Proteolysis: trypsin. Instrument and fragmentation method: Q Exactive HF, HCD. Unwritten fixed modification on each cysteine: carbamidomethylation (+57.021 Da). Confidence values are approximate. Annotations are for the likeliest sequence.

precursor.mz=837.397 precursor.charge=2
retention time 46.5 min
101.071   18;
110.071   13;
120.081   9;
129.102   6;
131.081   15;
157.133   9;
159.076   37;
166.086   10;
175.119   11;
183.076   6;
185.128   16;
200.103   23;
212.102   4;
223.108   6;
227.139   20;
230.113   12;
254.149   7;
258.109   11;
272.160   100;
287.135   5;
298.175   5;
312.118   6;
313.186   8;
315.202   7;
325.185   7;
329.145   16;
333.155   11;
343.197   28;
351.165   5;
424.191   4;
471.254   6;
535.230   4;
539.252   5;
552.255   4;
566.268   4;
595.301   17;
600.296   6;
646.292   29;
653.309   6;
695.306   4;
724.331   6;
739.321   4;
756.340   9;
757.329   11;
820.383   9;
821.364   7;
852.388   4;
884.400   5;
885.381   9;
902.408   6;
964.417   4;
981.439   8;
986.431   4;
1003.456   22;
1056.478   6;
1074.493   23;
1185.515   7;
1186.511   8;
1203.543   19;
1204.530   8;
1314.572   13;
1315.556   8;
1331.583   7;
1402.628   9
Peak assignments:
- y1, 166.09
- y2, 223.11
- y3, 351.17
- y6, 646.29
- y8, 902.41
- y9, 1003.46
- y10, 1074.49
- y11, 1203.54
- y12, 1331.58
- y13, 1402.63
- b2, 159.08
- b3, 272.16
- b4, 343.20
- b5, 471.25
- b6, 600.30
- y3-H2O, 333.16
- y7-H2O, 756.34
- y7-NH3, 757.33
- y8-H2O, 884.40
- y8-NH3, 885.38
- y9-NH3, 986.43
- y10-H2O, 1056.48
- y11-H2O, 1185.52
- y11-NH3, 1186.51
- y12-NH3, 1314.57
- b3-H2O, 254.15
- b4-H2O, 325.19
- b13-H2O²⁺, 653.31
- a2, 131.08
- a4, 315.20
- int. AL-CO, 157.13
- int. AL, 185.13
- int. AQ, 200.10
- int. TQ-H2O, 212.10
- int. TQ, 230.11
- int. QE, 258.11
- int. GTQ, 287.14
- int. LAQ, 313.19
- int. AQE, 329.15
- int. QHGT, 424.19
- Imm-Q, 101.07
- Imm-H, 110.07
- Imm-F, 120.08
What it could be:
1) SALAQEATQQHGTQGF	high, 99%
PTMs: none; Calculated mass: 1672.7805 Da; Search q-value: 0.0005